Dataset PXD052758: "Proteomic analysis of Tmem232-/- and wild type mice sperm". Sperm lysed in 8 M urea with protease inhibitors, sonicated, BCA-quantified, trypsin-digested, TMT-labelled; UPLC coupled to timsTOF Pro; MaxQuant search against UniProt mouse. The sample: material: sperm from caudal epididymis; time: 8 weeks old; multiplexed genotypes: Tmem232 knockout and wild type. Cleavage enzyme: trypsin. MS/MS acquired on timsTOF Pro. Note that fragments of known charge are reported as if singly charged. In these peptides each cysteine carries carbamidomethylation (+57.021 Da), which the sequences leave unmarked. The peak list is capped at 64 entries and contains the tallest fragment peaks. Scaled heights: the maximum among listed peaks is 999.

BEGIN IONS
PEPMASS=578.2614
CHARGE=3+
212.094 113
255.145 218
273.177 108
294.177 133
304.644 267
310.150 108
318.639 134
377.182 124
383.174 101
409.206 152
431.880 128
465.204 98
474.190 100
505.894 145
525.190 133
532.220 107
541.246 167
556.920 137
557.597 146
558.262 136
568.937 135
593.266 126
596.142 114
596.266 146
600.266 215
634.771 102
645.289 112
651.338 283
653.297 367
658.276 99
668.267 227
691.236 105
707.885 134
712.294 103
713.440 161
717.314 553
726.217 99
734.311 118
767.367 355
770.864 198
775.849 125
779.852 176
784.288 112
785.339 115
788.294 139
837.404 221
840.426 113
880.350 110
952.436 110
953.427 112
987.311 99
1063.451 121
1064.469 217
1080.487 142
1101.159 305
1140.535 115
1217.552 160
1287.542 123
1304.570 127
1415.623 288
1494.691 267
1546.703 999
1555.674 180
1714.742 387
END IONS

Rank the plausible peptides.
#1 WLESHQDADIEDFK (99%)

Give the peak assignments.
  294.177 y_2
  409.206 y_3
  600.266 y_10-H2O++
  651.338 y_5
  653.297 b_5
  717.314 y_12++
  785.339 b_13-NH3++
  837.404 y_7
  952.436 y_8
  1063.451 y_9-NH3
  1080.487 y_9
  1217.552 y_10
  1287.542 y_11-NH3
  1304.570 y_11
  1415.623 y_12-H2O
  1546.703 y_13

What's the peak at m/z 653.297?
m/z 653.297 = b_5; the first 5 residues (WLESH), charge 1+.

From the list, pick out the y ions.
y2, y3, y5, y7, y8, y9, y10, y11, y12 and y13.